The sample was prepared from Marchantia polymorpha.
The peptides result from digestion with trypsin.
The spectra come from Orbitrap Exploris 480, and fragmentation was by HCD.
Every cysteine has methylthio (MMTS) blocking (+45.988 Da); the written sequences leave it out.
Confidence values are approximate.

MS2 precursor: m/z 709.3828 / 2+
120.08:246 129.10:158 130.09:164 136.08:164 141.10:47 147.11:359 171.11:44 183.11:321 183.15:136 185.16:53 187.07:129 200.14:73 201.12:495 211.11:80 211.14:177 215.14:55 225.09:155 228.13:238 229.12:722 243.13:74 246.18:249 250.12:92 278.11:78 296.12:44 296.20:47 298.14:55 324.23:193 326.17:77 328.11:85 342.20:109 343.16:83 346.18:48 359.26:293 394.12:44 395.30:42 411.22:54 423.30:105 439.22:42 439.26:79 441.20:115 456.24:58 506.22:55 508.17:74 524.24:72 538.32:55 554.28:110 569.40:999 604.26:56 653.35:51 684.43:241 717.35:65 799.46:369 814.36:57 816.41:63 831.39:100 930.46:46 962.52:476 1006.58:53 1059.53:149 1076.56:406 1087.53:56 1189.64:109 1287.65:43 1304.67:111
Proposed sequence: LDLNYDDPILVK
Estimated confidence: 0.99
Other contenders: n/a
Formula: C65H104N14O21
Precursor mass error: +0.7 ppm
Species: Marchantia polymorpha
Measured neutral mass: 1416.751 Da
Stretches of unproven order: P8-I9
Annotation:
120.08 246 ?
129.10 158 y1-H2O
130.09 164 y1-NH3
136.08 164 immonium Y
141.10 47 ?
147.11 359 y1
171.11 44 ?
183.11 321 ?
183.15 136 PI-CO internal
185.16 53 ?
187.07 129 ?
200.14 73 LN-CO internal
201.12 495 a2
211.11 80 b2-H2O
211.14 177 PI internal
215.14 55 ?
225.09 155 ?
228.13 238 LN internal
229.12 722 b2
243.13 74 ?
246.18 249 y2
250.12 92 NY-CO internal
278.11 78 NY internal
296.12 44 ?
296.20 47 ?
298.14 55 ?
324.23 193 PIL internal
326.17 77 DPI internal
328.11 85 DDP internal
342.20 109 b3
343.16 83 DLN internal
346.18 48 ?
359.26 293 y3
394.12 44 YDD internal
395.30 42 ?
411.22 54 ?
423.30 105 PILV internal
439.22 42 b4-NH3
439.26 79 DPIL internal
441.20 115 DDPI internal
456.24 58 b4
506.22 55 DLNY internal
508.17 74 NYDD internal
524.24 72 ?
538.32 55 ?
554.28 110 ?
569.40 999 y5
604.26 56 ?
653.35 51 ?
684.43 241 y6
717.35 65 ?
799.46 369 y7
814.36 57 ?
816.41 63 ?
831.39 100 ?
930.46 46 ?
962.52 476 y8
1006.58 53 ?
1059.53 149 y9-NH3
1076.56 406 y9
1087.53 56 ?
1189.64 109 y10
1287.65 43 y11-NH3
1304.67 111 y11